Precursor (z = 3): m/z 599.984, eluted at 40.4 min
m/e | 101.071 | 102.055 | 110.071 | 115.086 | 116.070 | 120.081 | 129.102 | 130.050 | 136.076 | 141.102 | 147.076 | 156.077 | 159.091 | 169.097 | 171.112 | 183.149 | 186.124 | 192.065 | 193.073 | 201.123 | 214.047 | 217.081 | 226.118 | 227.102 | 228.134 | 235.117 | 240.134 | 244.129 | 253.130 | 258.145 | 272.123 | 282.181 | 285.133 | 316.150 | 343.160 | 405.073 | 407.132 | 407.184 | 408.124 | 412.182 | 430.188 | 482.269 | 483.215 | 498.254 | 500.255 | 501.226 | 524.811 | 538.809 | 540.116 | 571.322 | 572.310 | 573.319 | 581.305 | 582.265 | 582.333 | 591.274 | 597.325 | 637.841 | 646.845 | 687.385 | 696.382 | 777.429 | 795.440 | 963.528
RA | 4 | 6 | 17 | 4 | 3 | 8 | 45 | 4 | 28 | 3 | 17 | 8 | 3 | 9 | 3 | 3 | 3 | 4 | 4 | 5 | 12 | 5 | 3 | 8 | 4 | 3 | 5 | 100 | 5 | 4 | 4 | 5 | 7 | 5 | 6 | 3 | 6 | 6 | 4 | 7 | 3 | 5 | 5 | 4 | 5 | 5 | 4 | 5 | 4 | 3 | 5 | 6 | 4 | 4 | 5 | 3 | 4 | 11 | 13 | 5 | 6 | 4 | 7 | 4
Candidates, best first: {"DTKHLSLPAISEVYPQ": 0.99}
Matched intensity: 59%
Bonds covered: 9 of 15
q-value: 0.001
From protein: Allergen Cr-PI (LOC103514781, A0A1S4EI64)
Residues: 153-168
Protein's organism: Diaphorina citri
Residues whose order the peaks leave open: D1-T2, K3-L7, P8-A9
Ion assignments: 147.076 -> y1, 244.129 -> y2, 217.081 -> b2, 795.440 -> b7, 963.528 -> b9, 482.269 -> b9(2+), 538.809 -> b10(2+), 582.333 -> b11(2+), 646.845 -> b12(2+), 696.382 -> b13(2+), 130.050 -> y1-NH3, 226.118 -> y2-H2O, 227.102 -> y2-NH3, 777.429 -> b7-H2O, 573.319 -> b11-H2O(2+), 637.841 -> b12-H2O(2+), 687.385 -> b13-H2O(2+), 141.102 -> int PA-CO, 169.097 -> int PA, 201.123 -> int LS, 282.181 -> int LPA, 316.150 -> int SEV, 498.254 -> int PAISE, 597.325 -> int PAISEV, 101.071 -> immonium Q, 102.055 -> immonium E, 110.071 -> immonium H, 136.076 -> immonium Y

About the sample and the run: organism=Diaphorina citri. No enzymatic digestion preceded the measurement of these peptides. Data were collected on Orbitrap Fusion Lumos.